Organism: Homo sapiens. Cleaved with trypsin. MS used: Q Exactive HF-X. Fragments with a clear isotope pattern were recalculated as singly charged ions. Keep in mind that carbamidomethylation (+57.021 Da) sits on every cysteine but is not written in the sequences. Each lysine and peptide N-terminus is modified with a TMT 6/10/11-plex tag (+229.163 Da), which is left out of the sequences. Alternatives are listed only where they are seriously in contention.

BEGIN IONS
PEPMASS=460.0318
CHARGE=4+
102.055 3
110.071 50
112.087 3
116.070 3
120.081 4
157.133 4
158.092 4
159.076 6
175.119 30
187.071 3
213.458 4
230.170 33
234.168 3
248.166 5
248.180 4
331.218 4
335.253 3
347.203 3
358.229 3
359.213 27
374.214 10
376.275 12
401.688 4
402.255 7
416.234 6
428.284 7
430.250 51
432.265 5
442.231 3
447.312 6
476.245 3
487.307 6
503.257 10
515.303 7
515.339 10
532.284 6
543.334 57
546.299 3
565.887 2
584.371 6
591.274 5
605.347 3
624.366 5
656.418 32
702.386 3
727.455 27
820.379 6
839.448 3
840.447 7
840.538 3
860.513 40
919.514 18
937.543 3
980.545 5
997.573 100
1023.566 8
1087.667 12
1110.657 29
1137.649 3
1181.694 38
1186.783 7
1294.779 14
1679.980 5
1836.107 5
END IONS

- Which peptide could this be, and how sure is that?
  EAILAIHKEAQR
Estimated confidence: near certain, 99%

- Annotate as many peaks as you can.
  E immonium 102.055, H immonium 110.071, R-NH3 immonium 112.087, y1-NH3 158.092, y1 175.119, cleaved tag 230.170, a1 331.218, b1 359.213, y3 374.214, a2 402.255, b2 430.250, y9^3 432.265, internal KE 487.307, y4 503.257, a3 515.339, b3 543.334, internal HKE 624.366, b4 656.418, b5 727.455, b6 840.538, y5 860.513, y6-NH3 980.545, y6 997.573, y7 1110.657, y8 1181.694, y9 1294.779

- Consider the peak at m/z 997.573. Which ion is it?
  m/z 997.573 represents y6, namely the last 6 residues (HKEAQR), charge 1+.